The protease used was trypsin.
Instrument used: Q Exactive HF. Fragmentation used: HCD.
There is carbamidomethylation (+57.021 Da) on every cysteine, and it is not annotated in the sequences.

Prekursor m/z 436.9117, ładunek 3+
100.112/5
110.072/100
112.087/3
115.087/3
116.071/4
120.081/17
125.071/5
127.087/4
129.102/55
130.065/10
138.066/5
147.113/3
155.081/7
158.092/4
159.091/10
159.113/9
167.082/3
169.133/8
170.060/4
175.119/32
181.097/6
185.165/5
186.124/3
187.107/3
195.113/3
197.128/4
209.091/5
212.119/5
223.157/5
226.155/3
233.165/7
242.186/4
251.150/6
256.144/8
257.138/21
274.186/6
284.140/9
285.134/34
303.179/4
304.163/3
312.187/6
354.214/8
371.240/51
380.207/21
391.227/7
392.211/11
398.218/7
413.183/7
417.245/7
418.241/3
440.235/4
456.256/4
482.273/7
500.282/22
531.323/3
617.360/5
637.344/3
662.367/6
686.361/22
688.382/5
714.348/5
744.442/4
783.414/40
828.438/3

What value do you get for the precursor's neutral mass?
Evaluating 3 × (m/z − 1.00728) gives 1307.713 Da.

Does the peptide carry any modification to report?
No, there is none to report.

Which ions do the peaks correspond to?
y1 +R 175.119 | y2 +V 274.186 | y3 +P 371.240 | y3(2+) 186.124 | y4 +E 500.282 | y5 +W 686.361 | y6 +P 783.414 | y6(2+) 392.211 | y7(2+) +K 456.256 | y9(3+) +FL 391.227 | b2 +HF 285.134 | b3 +L 398.218 | b5(2+) +KP 312.187 | y1-NH3 158.092 | y3-NH3 354.214 | y4-H2O 482.273 | b3-H2O 380.207 | b5-H2O(2+) 303.179 | a2 257.138 | int. PV-CO 169.133 | int. PV 197.128 | int. KP 226.155 | int. LK 242.186 | int. PW-CO 256.144 | int. PW 284.140 | int. PWE 413.183 | Imm-H 110.072 | Imm-R-NH3 112.087 | Imm-F 120.081 | Imm-W 159.091

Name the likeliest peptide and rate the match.
  HFLKPWEPVR	99%